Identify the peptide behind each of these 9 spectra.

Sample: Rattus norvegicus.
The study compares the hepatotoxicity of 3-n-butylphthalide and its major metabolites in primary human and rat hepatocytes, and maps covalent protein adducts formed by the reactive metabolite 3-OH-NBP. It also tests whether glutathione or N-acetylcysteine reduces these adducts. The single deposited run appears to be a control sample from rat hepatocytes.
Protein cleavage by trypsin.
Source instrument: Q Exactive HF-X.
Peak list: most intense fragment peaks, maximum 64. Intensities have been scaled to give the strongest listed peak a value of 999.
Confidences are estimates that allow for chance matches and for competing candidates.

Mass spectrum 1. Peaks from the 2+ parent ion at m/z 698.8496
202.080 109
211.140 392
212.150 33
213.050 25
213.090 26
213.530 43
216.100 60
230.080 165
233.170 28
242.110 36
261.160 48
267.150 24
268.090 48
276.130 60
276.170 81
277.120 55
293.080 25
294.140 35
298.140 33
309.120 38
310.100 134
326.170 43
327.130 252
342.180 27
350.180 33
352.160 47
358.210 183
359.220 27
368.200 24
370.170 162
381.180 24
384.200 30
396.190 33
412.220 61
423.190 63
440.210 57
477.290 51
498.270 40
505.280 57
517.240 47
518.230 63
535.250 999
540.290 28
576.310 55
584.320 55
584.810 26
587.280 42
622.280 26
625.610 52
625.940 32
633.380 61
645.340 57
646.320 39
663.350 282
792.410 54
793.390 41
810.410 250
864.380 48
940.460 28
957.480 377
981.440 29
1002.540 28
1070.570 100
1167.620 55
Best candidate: NDPLFFKPGSQF - 99%
Peak assignments: 202.08 a2 | 213.05 b2-NH3 | 216.10 int. SQ | 230.08 b2 | 261.16 int. LF | 276.17 int. FK | 277.12 y2-NH3 | 294.14 y2 | 309.12 b3-H2O | 310.10 b3-NH3 | 326.17 int. DPL | 327.13 b3 | 358.21 int. PLF | 370.17 int. PGSQ | 381.18 y3 | 412.22 a4 | 423.19 b4-NH3 | 440.21 b4 | 505.28 int. PLFF | 517.24 y5-H2O | 518.23 y5-NH3 | 535.25 y5 | 584.32 y10++ | 587.28 b5 | 633.38 int. PLFFK | 645.34 y6-H2O | 646.32 y6-NH3 | 663.35 y6 | 792.41 y7-H2O | 793.39 y7-NH3 | 810.41 y7 | 940.46 y8-NH3 | 957.48 y8 | 1070.57 y9 | 1167.62 y10

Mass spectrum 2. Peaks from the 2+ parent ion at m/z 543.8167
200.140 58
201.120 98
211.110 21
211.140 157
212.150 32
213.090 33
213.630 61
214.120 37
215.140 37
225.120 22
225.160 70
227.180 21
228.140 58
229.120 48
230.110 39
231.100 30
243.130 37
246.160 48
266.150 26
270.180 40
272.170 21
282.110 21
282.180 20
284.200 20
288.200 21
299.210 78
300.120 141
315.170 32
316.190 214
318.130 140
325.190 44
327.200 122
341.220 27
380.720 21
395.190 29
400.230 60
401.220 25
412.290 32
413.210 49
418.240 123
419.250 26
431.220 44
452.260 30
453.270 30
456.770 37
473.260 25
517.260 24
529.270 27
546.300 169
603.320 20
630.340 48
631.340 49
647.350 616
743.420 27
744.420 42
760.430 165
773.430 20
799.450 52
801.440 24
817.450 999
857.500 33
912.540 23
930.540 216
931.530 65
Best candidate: GVIGLTQTAAR - 99%
Peak assignments: 215.14 int. LT | 246.16 y2 | 270.18 b3 | 299.21 a4 | 315.17 y6-H2O++ | 327.20 b4 | 380.72 y7++ | 400.23 y4-H2O | 401.22 y4-NH3 | 418.24 y4 | 456.77 y9-H2O++ | 529.27 y5-NH3 | 546.30 y5 | 647.35 y6 | 760.43 y7 | 799.45 y8-H2O | 817.45 y8 | 912.54 y9-H2O | 930.54 y9

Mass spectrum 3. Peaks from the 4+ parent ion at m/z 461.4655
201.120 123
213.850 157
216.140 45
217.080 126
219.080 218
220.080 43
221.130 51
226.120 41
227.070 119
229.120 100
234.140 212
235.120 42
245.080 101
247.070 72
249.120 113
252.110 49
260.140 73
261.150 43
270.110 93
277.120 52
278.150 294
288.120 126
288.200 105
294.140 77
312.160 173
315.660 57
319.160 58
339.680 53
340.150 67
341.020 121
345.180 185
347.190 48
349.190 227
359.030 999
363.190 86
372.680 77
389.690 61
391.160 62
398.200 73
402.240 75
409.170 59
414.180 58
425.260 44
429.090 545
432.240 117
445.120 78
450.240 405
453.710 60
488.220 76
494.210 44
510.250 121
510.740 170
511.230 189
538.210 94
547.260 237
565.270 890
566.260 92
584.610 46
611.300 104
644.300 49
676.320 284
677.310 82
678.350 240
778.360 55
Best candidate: FEHLNHQNPDTFESK - 90%
Peak assignments: 249.12 a2 | 277.12 b2 | 345.18 y3-H2O | 363.19 y3 | 389.69 b6++ | 414.18 b3 | 453.71 b7++ | 510.25 y4 | 510.74 b8++ | 566.26 b14+++ | 611.30 y5 | 778.36 b6

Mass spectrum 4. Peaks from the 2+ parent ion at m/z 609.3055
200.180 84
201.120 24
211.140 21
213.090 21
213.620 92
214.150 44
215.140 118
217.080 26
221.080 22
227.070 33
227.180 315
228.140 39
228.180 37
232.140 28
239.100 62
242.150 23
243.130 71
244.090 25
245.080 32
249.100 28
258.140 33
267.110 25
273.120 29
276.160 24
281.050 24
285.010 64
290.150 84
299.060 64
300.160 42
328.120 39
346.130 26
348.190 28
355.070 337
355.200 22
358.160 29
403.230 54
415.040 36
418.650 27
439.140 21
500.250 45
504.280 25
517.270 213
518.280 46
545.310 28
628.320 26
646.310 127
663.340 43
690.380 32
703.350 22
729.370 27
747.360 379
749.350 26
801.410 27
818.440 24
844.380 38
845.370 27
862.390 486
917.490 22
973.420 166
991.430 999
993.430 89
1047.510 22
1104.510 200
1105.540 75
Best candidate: LLEDTENLDR - 99%
Peak assignments: 217.08 int. DT | 244.09 int. EN | 273.12 y2-NH3 | 290.15 y2 | 358.16 int. LED | 403.23 y3 | 500.25 y4-NH3 | 517.27 y4 | 646.31 y5 | 747.36 y6 | 844.38 y7-H2O | 845.37 y7-NH3 | 862.39 y7 | 973.42 y8-H2O | 991.43 y8 | 1104.51 y9

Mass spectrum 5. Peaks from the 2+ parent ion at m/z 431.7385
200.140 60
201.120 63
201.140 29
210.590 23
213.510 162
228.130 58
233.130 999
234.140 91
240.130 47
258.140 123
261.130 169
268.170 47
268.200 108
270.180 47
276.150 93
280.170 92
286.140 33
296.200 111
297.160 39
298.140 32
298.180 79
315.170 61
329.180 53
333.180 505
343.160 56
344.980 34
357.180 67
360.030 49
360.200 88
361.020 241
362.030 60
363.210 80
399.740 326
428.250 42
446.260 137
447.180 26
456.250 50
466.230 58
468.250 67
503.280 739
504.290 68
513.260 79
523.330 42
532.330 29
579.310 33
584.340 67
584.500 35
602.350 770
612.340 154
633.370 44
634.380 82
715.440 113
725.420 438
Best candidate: M(+15.99)IVGIGEK - 99%
Peak assignments: 233.13 a2 | 258.14 y2-H2O | 261.13 b2 | 270.18 int. IVG | 276.15 y2 | 296.20 b3-CH4SO | 315.17 y3-H2O | 333.18 y3 | 357.18 int. GIGE | 360.20 b3 | 399.74 parent-CH4SO++ | 428.25 y4-H2O | 446.26 y4 | 503.28 y5 | 584.34 y6-H2O | 602.35 y6 | 715.44 y7

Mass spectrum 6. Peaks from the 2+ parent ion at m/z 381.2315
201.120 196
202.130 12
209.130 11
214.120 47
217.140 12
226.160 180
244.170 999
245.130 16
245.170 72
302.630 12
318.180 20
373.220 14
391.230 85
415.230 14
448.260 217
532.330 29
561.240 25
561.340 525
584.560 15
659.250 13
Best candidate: SILGFPK - 95%
Peak assignments: 201.12 b2 | 244.17 y2 | 245.13 int. FP | 318.18 int. LGF | 391.23 y3 | 448.26 y4 | 561.34 y5

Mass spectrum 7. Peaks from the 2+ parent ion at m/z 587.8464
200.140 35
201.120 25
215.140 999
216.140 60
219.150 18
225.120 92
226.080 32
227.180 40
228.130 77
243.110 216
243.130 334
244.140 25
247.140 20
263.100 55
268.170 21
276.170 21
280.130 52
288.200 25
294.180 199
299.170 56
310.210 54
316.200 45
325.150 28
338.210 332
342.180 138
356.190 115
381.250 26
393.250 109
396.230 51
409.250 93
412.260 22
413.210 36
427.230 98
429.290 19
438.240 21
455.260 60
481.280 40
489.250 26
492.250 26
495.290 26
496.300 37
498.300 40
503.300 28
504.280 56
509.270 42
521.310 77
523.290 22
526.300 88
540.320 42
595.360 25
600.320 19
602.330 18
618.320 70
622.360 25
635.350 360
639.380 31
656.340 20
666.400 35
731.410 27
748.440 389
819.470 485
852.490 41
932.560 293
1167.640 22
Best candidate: EILAINQVFK - 99%
Peak assignments: 215.14 a2 | 225.12 b2-H2O | 243.11 int. NQ | 243.13 b2 | 276.17 y2-H2O | 294.18 y2 | 299.17 int. AIN | 338.21 b3-H2O | 342.18 int. NQV | 356.19 int. INQ | 393.25 y3 | 409.25 b4-H2O | 427.23 int. AINQ | 455.26 int. INQV | 503.30 y4-H2O | 504.28 y4-NH3 | 521.31 y4 | 618.32 y5-NH3 | 635.35 y5 | 731.41 y6-NH3 | 748.44 y6 | 819.47 y7 | 932.56 y8

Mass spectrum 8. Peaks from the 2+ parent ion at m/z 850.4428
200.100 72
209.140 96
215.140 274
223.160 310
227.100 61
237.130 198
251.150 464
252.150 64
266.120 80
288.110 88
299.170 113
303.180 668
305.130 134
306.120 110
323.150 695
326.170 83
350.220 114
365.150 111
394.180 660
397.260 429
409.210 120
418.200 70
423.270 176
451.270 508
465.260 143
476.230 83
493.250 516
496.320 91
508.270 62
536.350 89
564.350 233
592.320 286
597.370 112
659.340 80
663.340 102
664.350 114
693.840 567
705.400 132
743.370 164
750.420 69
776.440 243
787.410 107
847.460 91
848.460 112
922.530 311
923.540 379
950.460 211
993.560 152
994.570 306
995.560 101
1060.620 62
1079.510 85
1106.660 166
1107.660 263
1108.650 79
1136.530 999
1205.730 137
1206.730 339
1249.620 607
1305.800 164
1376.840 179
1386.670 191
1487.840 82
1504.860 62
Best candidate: TLVHLGEYQAAVDGAR - 99%
Peak assignments: 215.14 b2 | 303.18 y3 | 350.22 int. LVH | 418.20 y4 | 423.27 a4 | 451.27 b4 | 564.35 b5 | 592.32 b11++ | 659.34 y7 | 693.84 y13++ | 743.37 y14++ | 750.42 b7 | 787.41 y8 | 950.46 y9 | 1079.51 y10 | 1136.53 y11 | 1249.62 y12 | 1386.67 y13

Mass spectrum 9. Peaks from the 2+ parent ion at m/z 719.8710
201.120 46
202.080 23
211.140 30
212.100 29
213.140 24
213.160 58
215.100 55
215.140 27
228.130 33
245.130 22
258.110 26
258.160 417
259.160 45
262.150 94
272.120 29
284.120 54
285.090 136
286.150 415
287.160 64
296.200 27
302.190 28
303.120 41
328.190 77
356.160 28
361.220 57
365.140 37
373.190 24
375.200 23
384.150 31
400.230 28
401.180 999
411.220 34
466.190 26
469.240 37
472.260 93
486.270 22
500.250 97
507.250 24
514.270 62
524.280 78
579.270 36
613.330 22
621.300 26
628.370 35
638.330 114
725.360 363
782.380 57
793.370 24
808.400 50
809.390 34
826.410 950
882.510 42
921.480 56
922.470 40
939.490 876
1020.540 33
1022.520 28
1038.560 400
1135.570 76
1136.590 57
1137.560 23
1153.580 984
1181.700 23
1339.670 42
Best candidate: VWDVLTSNYVSR - 99%
Peak assignments: 213.16 int. VL | 215.14 int. LT | 258.16 a2 | 262.15 y2 | 286.15 b2 | 361.22 y3 | 373.19 a3 | 401.18 b3 | 466.19 int. TSNY | 500.25 b4 | 507.25 y4-NH3 | 514.27 int. WDVL | 524.28 y4 | 613.33 b5 | 621.30 y5-NH3 | 638.33 y5 | 725.36 y6 | 808.40 y7-H2O | 809.39 y7-NH3 | 826.41 y7 | 921.48 y8-H2O | 922.47 y8-NH3 | 939.49 y8 | 1020.54 y9-H2O | 1038.56 y9 | 1135.57 y10-H2O | 1153.58 y10 | 1339.67 y11